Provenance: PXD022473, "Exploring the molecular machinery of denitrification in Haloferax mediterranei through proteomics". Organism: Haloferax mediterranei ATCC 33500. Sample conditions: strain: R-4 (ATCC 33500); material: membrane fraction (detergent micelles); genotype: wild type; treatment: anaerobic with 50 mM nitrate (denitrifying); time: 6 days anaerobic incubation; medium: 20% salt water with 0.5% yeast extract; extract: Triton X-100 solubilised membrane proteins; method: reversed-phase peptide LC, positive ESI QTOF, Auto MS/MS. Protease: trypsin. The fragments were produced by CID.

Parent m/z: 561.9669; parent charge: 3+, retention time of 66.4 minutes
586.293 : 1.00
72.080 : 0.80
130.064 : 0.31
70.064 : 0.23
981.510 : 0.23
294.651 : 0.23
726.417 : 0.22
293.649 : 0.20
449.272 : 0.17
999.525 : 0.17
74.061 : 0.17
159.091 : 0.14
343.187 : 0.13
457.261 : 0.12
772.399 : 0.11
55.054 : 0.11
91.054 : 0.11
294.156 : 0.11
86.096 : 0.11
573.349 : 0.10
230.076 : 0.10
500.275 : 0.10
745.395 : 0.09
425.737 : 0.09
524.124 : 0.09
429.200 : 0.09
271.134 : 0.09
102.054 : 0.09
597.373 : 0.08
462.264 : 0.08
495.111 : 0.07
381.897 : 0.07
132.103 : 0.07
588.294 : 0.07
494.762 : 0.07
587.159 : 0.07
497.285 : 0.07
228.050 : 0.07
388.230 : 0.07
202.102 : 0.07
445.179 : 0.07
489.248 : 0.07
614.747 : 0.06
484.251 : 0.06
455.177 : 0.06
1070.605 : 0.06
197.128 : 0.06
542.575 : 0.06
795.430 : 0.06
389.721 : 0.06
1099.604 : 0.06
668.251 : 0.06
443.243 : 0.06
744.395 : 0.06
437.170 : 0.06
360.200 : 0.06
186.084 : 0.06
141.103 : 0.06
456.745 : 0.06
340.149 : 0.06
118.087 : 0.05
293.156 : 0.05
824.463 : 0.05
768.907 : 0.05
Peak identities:
y3 +ANR	360.20
y4 +E	489.25
y5 +P	586.29
y5^2	293.65
y6^2 +V	343.19
y7 +S	772.40
b5	597.37
b6 +E	726.42
b7^2 +W	456.75
b8 +S	999.53
b8^2	500.28
b8-18	981.51
internal-VP	197.13
P immonium	70.06
V immonium	72.08
L/I immonium	86.10
E immonium	102.05
W immonium	159.09
First choice: RVLLDEWSVPEANR
Conf.: very strong, 99%
Other contenders: -
Molecular formula: C74H118N22O23; Mass error: +2.9 ppm; Share of listed intensity explained: 49%; Observed mass: 1682.879 Da; Termini: one end was not made by the enzyme